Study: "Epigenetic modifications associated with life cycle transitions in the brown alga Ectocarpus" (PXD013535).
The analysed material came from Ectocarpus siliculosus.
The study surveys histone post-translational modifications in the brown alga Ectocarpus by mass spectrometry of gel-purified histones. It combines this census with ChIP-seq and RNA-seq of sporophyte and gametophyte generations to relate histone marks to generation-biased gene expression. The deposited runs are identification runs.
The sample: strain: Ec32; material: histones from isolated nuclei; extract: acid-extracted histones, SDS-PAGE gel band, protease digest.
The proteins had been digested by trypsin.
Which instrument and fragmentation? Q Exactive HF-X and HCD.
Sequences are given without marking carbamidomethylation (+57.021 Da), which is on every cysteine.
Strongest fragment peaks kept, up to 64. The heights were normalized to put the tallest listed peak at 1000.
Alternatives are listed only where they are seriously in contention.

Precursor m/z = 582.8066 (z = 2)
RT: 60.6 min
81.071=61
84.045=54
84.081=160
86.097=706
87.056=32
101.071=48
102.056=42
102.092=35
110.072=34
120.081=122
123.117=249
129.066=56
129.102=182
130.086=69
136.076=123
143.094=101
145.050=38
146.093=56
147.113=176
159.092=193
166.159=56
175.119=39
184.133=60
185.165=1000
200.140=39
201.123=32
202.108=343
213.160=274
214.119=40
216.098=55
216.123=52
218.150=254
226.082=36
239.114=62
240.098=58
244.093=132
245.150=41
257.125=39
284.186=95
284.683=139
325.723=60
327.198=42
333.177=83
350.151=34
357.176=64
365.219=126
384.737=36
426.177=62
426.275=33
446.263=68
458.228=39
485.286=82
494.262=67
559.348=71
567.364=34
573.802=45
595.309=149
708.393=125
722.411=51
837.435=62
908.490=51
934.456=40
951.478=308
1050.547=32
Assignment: QQWYIIDAK
Chance of being right: 99%
Alternative assignments: none found
Mods: none
Chemical formula: C55H81N13O15
Precursor error: +1.0 ppm
Matched intensity: 37%
Bond coverage: 7 of 8
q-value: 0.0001
Source protein: Large ribosomal subunit protein uL13c (rpl13, D1J730)
Protein positions: 14-22
Protein's organism: Ectocarpus siliculosus
Observed mass: 1163.599 Da
Order not shown by the fragments: none
Assigned peaks: 84.045 (Imm-Q-NH3); 84.081 (Imm-K-NH3); 86.097 (Imm-L/I); 101.071 (a1); 129.102 (y1-H2O); 130.086 (y1-NH3); 136.076 (Imm-Y); 147.113 (y1); 159.092 (Imm-W); 200.140 (y2-H2O); 201.123 (y2-NH3); 218.150 (y2); 239.114 (b2-H2O); 240.098 (b2-NH3); 257.125 (b2); 333.177 (y3); 426.177 (b3-NH3); 446.263 (y4); 559.348 (y5); 573.802 (prec-H2O 2+); 722.411 (y6); 908.490 (y7)